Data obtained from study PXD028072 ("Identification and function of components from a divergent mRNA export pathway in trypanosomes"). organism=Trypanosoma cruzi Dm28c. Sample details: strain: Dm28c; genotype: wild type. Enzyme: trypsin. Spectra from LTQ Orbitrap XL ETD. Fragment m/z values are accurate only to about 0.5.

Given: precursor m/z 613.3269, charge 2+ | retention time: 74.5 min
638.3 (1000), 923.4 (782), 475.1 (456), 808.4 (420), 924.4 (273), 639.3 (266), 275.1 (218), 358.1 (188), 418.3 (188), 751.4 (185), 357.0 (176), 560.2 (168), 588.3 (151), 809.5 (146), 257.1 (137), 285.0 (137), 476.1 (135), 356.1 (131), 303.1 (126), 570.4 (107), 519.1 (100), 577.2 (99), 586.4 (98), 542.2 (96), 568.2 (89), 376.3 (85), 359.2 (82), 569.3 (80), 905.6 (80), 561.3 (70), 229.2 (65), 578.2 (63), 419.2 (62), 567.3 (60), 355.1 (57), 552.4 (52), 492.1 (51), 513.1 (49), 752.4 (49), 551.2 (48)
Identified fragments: y3 +QTK 376.3, y5 +YV 638.3, y6 +I 751.4, y7 +G 808.4, y8 +D 923.4, b2 +(ac)-FL 303.1, b3 +D 418.3, b4 +G 475.1, b5 +I 588.3, y3-18 358.1, y8-18 905.6, b2-18 285.0, a2 275.1, a5 560.2, b3 iso1 419.2, b4 iso1 476.1, y5 iso1 639.3, y6 iso1 752.4, y7 iso1 809.5, y8 iso1 924.4
Best hit: (ac)-FLDGIYVQTK
Assignment confidence: likely
Other candidates: none close